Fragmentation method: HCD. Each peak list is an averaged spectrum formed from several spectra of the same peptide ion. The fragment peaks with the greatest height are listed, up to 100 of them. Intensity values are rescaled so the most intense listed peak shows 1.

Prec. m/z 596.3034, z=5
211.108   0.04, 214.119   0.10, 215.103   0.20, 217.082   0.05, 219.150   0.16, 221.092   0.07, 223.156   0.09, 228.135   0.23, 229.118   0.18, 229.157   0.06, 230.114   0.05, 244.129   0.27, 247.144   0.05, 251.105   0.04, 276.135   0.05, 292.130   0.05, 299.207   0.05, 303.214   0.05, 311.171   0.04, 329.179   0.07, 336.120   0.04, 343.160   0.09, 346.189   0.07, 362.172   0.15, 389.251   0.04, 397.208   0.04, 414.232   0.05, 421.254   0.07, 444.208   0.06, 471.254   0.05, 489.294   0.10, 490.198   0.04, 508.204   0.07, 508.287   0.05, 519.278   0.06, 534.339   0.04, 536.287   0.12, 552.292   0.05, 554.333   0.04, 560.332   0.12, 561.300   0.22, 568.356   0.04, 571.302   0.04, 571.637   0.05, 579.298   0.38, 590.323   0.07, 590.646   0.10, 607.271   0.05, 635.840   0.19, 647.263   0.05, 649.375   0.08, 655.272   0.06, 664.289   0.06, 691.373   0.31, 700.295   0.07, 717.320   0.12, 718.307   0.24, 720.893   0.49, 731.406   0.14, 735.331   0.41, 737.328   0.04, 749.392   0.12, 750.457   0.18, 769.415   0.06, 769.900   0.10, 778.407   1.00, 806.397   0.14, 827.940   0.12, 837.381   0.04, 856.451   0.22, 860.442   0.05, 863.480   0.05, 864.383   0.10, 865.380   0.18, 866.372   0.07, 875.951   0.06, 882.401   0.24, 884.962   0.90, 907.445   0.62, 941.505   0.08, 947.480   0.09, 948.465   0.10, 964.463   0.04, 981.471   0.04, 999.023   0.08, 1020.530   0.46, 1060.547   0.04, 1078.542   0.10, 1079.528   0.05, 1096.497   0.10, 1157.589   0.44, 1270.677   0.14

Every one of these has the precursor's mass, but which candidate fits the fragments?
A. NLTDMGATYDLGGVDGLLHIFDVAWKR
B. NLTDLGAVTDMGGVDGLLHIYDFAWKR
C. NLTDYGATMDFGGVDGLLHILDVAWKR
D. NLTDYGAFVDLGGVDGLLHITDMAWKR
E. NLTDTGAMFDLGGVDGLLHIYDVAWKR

D, peptide NLTDYGAFVDLGGVDGLLHITDMAWKR. Number of matched b and y ions: 7 for A, 8 for B, 10 for C, 31 for D and 7 for E.

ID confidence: firm
Peaks accounted for:
  303.214 y2
  489.294 y3
  560.332 y4
  691.373 y5
  346.189 y5++
  806.397 y6
  907.445 y7
  1020.530 y8
  1157.589 y9
  579.298 y9++
  1270.677 y10
  635.840 y10++
  720.893 y12++
  778.407 y13++
  519.278 y13+++
  827.940 y14++
  552.292 y14+++
  856.451 y15++
  571.302 y15+++
  884.962 y16++
  941.505 y17++
  999.023 y18++
  228.135 b2
  329.179 b3
  444.208 b4
  607.271 b5
  664.289 b6
  735.331 b7
  882.401 b8
  981.471 b9
  1096.497 b10
  769.900 y13-NH3++
  875.951 y16-H2O++
  211.108 b2-NH3
  311.171 b3-H2O
  647.263 b6-NH3
  717.320 b7-H2O
  718.307 b7-NH3
  864.383 b8-H2O
  865.380 b8-NH3
  214.119 int(GGV)
  215.103 int(VD)
  217.082 int(TD)
  219.150 int(FV-CO)
  221.092 int(YG)
  229.118 int(DL)
  247.144 int(FV)
  276.135 int(GAF)
  292.130 int(YGA)
  336.120 int(DYG)
  343.160 int(DLGG)
  362.172 int(FVD)
  421.254 int(GLLH)
  571.637 y15+++ 13C
  866.372 b8-NH3 13C